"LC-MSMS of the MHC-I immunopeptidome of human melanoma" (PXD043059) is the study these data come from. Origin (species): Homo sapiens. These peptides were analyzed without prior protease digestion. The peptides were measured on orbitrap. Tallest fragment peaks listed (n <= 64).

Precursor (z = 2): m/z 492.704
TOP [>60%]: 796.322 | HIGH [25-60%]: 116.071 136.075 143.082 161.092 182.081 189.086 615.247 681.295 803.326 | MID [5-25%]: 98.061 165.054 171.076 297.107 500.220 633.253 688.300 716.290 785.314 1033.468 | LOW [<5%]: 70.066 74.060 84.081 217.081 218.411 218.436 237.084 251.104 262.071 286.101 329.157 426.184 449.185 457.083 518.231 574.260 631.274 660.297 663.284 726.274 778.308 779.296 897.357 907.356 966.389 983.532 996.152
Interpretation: STDGRGGGDY, 0.99
Theoretical neutral mass: 983.3945 Da; Bond coverage: 7 of 9; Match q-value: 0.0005; Source protein: 1-acyl-sn-glycerol-3-phosphate acyltransferase alpha (AGPAT1, Q99943); Location: 266-275; Protein's organism: Homo sapiens; Residues whose order the peaks leave open: G4-G6
Fragment assignments: 74.060 -> imm. T | 136.075 -> imm. Y | 161.092 -> a(2) | 171.076 -> b(2)-H2O | 182.081 -> y(1) | 189.086 -> b(2) | 217.081 -> internal-TD | 286.101 -> b(3)-H2O | 297.107 -> y(2) | 329.157 -> internal-DGR | 449.185 -> y(9)(2+) | 574.260 -> b(6) | 631.274 -> b(7) | 663.284 -> y(7)-H2O | 681.295 -> y(7) | 688.300 -> b(8) | 778.308 -> y(8)-H2O | 779.296 -> y(8)-NH3 | 785.314 -> b(9)-H2O | 796.322 -> y(8) | 803.326 -> b(9) | 897.357 -> y(9)